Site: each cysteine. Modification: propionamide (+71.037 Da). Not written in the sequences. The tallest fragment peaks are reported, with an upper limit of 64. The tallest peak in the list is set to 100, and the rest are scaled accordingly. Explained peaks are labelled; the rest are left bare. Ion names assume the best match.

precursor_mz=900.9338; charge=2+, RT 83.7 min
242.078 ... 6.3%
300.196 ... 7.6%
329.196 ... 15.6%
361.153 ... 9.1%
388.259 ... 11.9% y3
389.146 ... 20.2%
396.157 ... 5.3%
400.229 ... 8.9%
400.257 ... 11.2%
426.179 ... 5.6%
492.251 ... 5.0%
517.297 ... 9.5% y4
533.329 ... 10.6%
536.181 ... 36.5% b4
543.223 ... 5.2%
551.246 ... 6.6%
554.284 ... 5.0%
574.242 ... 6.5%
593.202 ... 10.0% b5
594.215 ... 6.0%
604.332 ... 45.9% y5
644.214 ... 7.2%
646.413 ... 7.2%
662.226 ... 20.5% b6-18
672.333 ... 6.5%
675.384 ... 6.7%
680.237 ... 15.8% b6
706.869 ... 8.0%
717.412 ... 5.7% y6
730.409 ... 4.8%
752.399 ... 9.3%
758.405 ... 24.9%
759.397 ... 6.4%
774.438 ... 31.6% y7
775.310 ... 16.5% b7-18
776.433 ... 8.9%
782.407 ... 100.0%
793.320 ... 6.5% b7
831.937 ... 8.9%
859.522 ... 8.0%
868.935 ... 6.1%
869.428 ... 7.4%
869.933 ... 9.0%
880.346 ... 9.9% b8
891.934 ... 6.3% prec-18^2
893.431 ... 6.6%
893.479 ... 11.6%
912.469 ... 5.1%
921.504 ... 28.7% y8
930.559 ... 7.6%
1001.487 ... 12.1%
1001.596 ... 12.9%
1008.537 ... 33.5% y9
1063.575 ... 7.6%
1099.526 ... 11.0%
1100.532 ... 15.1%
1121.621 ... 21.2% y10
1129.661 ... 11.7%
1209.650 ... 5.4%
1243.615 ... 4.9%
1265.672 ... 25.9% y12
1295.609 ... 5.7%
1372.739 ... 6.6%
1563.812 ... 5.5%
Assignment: (fo)-NDFMGSLSFGISELQK - 0.90
Chemical formula: C79H121N19O27S
Calculated mass: 1799.8400 Da
Error: +7.2 ppm
Cleavages seen: 10 of 15
From protein: Protein kinase C beta type (PRKCB, P05771)
Residues: 253-268
Species: Homo sapiens
Order not shown by the fragments: N1-M4, L14-K16

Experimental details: Organism(s): Homo sapiens. The sample was digested using trypsin. The instrument used was timsTOF Pro.